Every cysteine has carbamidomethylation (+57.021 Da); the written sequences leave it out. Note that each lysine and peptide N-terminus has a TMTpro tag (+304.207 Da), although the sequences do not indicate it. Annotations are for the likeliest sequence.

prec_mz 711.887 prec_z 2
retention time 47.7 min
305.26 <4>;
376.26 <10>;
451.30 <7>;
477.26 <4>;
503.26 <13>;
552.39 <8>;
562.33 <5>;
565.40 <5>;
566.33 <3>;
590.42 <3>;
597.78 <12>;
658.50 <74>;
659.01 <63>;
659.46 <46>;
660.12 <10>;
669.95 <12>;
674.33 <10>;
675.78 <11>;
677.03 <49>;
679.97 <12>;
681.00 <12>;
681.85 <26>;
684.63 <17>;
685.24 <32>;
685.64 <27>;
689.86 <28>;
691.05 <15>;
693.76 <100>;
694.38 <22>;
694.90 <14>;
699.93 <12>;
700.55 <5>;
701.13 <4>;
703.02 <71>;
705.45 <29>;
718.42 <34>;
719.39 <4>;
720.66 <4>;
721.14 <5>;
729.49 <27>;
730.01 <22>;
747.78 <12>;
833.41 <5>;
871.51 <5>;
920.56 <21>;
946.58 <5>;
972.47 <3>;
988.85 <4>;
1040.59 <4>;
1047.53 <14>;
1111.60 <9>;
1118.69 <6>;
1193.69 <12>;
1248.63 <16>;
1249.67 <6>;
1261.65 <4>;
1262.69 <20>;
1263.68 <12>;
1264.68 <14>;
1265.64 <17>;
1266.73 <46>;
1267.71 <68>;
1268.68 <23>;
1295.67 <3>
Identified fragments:
- 718.42: y6
- 833.41: y7
- 946.58: y8
- 1047.53: y9
- 376.26: b1
- 477.26: b2
- 590.42: b3
- 705.45: b4
- 1040.59: b7
- 1111.60: b8
- 1248.63: b9
- 700.55: y6-H2O
- 562.33: a3
- 703.02: precursor-H2O++
- 719.39: y6 iso1
- 1249.67: b9 iso1
Proposed sequence: ATLDYTAAHR
Probability correct: 90%
PTMs: only the fixed ones | Matched intensity: 19% | Precursor neutral mass: 1421.759 Da

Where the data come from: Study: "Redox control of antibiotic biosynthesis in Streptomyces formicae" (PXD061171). This sample is of Streptomyces formicae origin. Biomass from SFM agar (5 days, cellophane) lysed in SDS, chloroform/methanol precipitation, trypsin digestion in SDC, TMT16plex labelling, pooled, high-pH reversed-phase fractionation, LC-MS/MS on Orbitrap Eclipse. The sample: material: whole-cell biomass; medium: SFM agar; time: 5 days growth. For digestion, trypsin was used. Setup: Orbitrap Eclipse, CID. Fragments were measured at unit resolution, so match them within 0.5 m/z.